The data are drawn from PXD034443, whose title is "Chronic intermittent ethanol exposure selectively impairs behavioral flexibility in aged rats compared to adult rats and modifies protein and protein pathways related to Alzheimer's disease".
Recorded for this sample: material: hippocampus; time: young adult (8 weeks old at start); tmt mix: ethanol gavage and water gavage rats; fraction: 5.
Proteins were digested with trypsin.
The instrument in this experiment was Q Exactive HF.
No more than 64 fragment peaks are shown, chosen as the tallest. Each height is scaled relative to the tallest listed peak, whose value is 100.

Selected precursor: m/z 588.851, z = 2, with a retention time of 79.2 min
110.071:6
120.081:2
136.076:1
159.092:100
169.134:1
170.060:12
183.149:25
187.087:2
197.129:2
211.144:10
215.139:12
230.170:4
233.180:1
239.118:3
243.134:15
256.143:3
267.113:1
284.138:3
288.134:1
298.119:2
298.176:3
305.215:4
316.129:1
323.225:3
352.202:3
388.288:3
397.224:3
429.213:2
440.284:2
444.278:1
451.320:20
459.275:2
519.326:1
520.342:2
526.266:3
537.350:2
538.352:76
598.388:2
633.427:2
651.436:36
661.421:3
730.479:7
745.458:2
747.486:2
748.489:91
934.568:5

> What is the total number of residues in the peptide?
7 residues.

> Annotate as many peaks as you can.
451.32 y(1), 538.35 y(2), 651.44 y(3), 748.49 y(4), 934.57 y(5), 243.13 b(2), 429.21 b(3), 526.27 b(4), 520.34 y(2)-H2O, 633.43 y(3)-H2O, 730.48 y(4)-H2O, 459.28 y(5)-NH3++, 215.14 a(2), 183.15 int(PL-CO), 211.14 int(PL), 256.14 int(WP-CO), 284.14 int(WP), 288.13 int(EW-CO), 298.12 int(EW-H2O), 298.18 int(PLS), 316.13 int(EW), 397.22 int(WPL), 159.09 W immonium, 305.22 intact tag

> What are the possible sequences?
- LEWPLSK(+304.21) (prob. 98%)